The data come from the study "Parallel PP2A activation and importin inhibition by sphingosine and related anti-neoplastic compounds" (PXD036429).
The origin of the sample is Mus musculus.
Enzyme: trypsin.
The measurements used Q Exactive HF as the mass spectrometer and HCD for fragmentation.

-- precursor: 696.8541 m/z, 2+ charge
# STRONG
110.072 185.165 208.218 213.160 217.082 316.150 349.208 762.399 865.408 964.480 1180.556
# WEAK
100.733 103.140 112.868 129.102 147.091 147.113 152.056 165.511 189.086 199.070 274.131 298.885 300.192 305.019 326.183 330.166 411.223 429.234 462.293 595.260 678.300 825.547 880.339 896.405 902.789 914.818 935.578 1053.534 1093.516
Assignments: a2 (185.17), b2 (213.16), y8 (865.41), y11 (1180.56), y9 (964.48), internal SE (217.08), y3 (349.21), y7 (762.40), internal SEV (316.15), y1-H2O (129.10), y10 (1093.52), b4 (429.23), y1 (147.11), b4-H2O (411.22), y4 (462.29), b3 (300.19), internal SE-CO (189.09), internal LSE (330.17), internal SE-H2O (199.07)
Assignment: VLSEVCGQDITTK
Probability correct: 99%
Elemental formula: C58H101N15O22S
Calculated mass: 1391.6966 Da
Matched intensity: 72%
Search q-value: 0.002
Protein: Serine/threonine-protein phosphatase 2A 65 kDa regulatory subunit A alpha isoform (Ppp2r1a, Q76MZ3)
Position in protein: 507-519
Peptide ends: one end was not made by the enzyme
Residues whose order the peaks leave open: V1-L2, G7-D9